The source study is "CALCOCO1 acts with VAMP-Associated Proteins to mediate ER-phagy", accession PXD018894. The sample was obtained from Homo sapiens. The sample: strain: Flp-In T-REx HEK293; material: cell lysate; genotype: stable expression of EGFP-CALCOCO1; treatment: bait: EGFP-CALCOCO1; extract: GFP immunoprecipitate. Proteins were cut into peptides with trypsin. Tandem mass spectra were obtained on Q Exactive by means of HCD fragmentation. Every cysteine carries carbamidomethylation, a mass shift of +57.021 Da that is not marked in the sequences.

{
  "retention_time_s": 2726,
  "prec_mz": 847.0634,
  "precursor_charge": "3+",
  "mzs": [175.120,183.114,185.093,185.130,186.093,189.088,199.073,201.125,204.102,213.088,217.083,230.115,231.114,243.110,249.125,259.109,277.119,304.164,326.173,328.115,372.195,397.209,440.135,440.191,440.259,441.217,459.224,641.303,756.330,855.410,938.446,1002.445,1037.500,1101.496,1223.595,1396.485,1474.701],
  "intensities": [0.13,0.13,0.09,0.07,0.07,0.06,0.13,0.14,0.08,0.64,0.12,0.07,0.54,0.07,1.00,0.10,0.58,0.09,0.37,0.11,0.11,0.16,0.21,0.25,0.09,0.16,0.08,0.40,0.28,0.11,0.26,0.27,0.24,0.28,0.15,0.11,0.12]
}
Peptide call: EFLSEPDLASYSVVM[+15.9949]VDEAHER
Probability correct: 0.90
Calculated monoisotopic mass: 2538.1584 Da
Explained intensity: 73%
Bonds covered: 9 of 21
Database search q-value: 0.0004
Protein: Pre-mRNA-splicing factor ATP-dependent RNA helicase DHX16 (DHX16, O60231)
Taxon: Homo sapiens
Observed mass: 2538.168 Da
Identified fragments: 175.12 y1, 183.11 LS-H2O internal, 185.09 PD-CO internal, 185.13 LA internal, 189.09 SE-CO internal, 199.07 SE-H2O internal, 201.13 LS internal, 213.09 PD internal, 217.08 SE internal, 249.13 a2, 259.11 b2-H2O, 277.12 b2, 304.16 y2, 326.17 PDL internal, 372.20 b3-H2O, 397.21 PDLA internal, 441.22 y3, 459.22 b4-H2O, 641.30 y5, 756.33 y6, 855.41 y7, 1002.45 y8, 1037.50 y9-CH4SO, 1101.50 y9